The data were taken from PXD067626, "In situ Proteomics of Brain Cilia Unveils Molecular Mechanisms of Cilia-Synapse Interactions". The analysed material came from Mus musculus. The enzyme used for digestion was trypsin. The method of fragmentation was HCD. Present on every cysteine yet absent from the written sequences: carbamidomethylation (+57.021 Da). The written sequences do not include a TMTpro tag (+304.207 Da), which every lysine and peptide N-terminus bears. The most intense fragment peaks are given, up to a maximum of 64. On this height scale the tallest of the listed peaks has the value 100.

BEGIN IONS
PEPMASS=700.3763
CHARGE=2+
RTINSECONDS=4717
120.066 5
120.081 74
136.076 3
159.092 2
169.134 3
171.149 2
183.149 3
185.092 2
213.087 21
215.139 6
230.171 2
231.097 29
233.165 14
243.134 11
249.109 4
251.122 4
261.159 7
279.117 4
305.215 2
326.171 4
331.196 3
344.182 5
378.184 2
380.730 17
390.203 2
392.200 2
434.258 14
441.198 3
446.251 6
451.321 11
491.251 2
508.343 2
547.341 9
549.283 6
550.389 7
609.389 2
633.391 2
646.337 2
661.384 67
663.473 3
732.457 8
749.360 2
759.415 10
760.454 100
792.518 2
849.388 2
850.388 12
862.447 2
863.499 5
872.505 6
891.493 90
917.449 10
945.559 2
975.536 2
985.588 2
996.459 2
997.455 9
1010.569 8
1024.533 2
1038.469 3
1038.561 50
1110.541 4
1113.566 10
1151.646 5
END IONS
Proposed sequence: ELNVMFIET (prob. 99%)
Mods: only the fixed ones
Chemical formula: C57[13C]7H103N11[15N]2O19S
Monoisotopic mass: 1398.7389 Da
Mass error: -0.6 ppm
Intensity explained: 74%
Protein match: Ras-related protein Rab-6A (Rab6a, P35279)
Position in protein: 147-155
Precursor neutral mass: 1398.738 Da
Ion assignments:
120.066	y(1)
120.081	imm. F
215.139	internal IE-CO
231.097	y(2)-H2O
233.165	internal FI-CO
243.134	internal IE
249.109	y(2)
251.122	internal MF-CO
261.159	internal FI
279.117	internal MF
305.215	whole tag
344.182	y(3)-H2O
378.184	internal VMF
390.203	internal FIE
392.200	internal MFI
434.258	b(1)
491.251	y(4)-H2O
547.341	b(2)
633.391	a(3)
661.384	b(3)
732.457	a(4)
760.454	b(4)
863.499	a(5)
891.493	b(5)
1010.569	a(6)
1038.561	b(6)
1151.646	b(7)